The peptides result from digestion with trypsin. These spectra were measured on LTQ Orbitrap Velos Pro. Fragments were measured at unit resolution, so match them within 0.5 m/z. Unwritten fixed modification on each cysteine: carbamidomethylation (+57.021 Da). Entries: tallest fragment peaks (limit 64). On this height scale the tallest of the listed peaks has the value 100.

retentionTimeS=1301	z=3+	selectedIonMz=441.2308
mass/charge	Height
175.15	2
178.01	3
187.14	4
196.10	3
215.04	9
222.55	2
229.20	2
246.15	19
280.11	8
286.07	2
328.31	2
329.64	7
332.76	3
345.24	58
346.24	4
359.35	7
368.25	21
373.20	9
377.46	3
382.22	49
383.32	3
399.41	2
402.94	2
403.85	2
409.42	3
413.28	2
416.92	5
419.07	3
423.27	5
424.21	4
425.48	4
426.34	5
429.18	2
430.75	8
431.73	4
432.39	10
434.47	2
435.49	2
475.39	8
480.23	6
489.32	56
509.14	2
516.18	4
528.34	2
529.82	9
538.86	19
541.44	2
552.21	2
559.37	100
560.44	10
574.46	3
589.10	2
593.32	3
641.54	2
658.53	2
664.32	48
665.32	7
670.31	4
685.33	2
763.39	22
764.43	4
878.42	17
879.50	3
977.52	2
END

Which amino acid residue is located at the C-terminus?
Arginine, symbol R.

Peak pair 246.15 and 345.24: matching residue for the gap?
The residue mass of valine (V) is 99.07, which matches the gap of 99.09.

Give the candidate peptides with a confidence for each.
KM(ox)TTDAVDVVAR 99%

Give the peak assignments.
y5 (559.37), y3 (345.24), b9²⁺ (489.32), b7²⁺ (382.22), b6 (664.32), b7 (763.39), b10²⁺ (538.86), y2 (246.15), b8 (878.42), y5 M+1 (560.44), b7-H2O²⁺ (373.20), b10-H2O²⁺ (529.82), y5²⁺ (280.11), b8-H2O²⁺ (430.75), y6²⁺ (329.64), b6 M+1 (665.32), y4-H2O (426.34), b7 M+1 (764.43), b5 (593.32), b11²⁺ (574.46), b8 M+1 (879.50), b6²⁺ (332.76), b9 (977.52), y1 (175.15)

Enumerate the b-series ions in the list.
b5, b6, b7, b8, b9, b10 and b11.

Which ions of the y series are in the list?
y1, y2, y3, y5 and y6.

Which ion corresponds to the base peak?
What appears at m/z 559.37 is y5, namely the last 5 residues (DVVAR), charge 1+.